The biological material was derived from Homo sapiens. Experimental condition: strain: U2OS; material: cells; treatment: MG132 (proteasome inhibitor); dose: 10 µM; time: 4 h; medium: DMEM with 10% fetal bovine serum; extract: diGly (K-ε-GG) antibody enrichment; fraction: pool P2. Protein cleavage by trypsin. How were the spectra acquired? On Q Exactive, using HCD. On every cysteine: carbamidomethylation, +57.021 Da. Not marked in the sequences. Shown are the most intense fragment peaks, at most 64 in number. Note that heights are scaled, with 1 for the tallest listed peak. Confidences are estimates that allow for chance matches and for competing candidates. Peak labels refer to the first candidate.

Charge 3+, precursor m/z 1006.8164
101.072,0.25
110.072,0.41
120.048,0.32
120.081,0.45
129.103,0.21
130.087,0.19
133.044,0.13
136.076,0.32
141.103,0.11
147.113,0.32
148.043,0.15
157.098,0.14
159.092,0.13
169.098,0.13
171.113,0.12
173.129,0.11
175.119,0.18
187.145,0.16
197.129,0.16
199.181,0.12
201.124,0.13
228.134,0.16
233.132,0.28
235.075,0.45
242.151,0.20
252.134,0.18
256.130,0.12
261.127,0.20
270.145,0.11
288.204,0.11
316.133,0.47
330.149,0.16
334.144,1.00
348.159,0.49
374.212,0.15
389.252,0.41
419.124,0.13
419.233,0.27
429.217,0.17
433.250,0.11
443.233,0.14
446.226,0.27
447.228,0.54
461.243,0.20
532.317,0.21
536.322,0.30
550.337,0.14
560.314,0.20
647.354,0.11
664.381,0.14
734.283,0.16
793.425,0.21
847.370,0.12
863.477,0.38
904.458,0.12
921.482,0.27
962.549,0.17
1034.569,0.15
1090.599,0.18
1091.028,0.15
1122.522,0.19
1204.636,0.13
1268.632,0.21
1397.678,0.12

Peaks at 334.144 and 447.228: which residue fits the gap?
Here the gap is 113.084, a match for leucine or isoleucine (L/I) with its residue mass of 113.084.

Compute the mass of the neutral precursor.
Evaluating 3 × (m/z − 1.00728) gives 3017.427 Da.

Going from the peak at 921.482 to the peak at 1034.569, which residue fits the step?
Delta = 113.087; match: leucine or isoleucine (L/I) (residue mass 113.084).

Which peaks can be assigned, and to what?
ion	m/z
imm. Q	101.07
imm. F	120.08
y1-H2O	129.10
y1-NH3	130.09
imm. C(cam)	133.04
y1	147.11
b2-H2O	169.10
M(ox)I-CO internal	233.13
SM(ox) internal	235.08
LQ internal	242.15
SPA internal	256.13
M(ox)I internal	261.13
b3-CH4SO	270.15
b3-H2O	316.13
SM(ox)I-H2O internal	330.15
b3	334.14
SM(ox)I internal	348.16
M(ox)IL internal	374.21
y2	389.25
CEE internal	419.12
a4	419.23
b4-H2O	429.22
b4	447.23
y6++	461.24
a5	532.32
y3	536.32
b5	560.31
y4-NH3	647.35
y4	664.38
PAFCEE internal	734.28
y5	793.43
y6-NH3	904.46
y6	921.48
y7	1034.57
y17++	1122.52
y9-CH4SO	1204.64
y9	1268.63
y10	1397.68

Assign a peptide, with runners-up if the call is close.
1. VSM(ox)ILQSPAFCEELESM(ox)IQEQFK(gg)K	0.99

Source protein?
Alpha-adducin (ADD1, P35611), residues 58 to 81.

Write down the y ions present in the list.
y1, y2, y3, y4, y5, y6, y7, y9, y10 and y17.

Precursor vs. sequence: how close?
The deviation from the calculated m/z of 1006.8134 is +3.0 ppm.